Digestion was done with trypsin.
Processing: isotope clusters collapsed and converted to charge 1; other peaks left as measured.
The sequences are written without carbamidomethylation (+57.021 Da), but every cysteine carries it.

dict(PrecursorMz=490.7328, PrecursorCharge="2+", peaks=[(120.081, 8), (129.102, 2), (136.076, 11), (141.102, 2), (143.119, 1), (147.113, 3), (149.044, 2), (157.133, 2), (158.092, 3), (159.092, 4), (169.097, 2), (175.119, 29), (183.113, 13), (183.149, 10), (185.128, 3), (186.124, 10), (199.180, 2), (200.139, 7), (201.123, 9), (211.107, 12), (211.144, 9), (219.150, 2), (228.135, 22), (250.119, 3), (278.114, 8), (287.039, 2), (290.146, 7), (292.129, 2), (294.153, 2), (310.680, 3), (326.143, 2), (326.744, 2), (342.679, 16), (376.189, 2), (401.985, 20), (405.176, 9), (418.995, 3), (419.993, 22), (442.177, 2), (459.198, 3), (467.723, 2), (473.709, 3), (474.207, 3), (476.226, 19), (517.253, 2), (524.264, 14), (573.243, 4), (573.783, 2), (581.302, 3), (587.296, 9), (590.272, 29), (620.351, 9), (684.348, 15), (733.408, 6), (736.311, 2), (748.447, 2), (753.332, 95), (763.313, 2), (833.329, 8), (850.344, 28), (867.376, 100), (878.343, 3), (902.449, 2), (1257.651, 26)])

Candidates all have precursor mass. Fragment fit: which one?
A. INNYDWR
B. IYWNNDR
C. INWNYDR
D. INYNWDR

Option D: INYNWDR.

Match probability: 0.99
Assigned peaks: 136.076: immonium Y; 158.092: y1-NH3+; 159.092: immonium W; 175.119: y1+; 200.139: a2+; 211.107: b2-NH3+; 228.135: b2+; 250.119: NY-CO internal; 278.114: NY internal; 290.146: y2+; 459.198: y3-NH3+; 476.226: y3+; 573.243: y4-NH3+; 590.272: y4+; 736.311: y5-NH3+; 753.332: y5+; 850.344: y6-NH3+; 867.376: y6+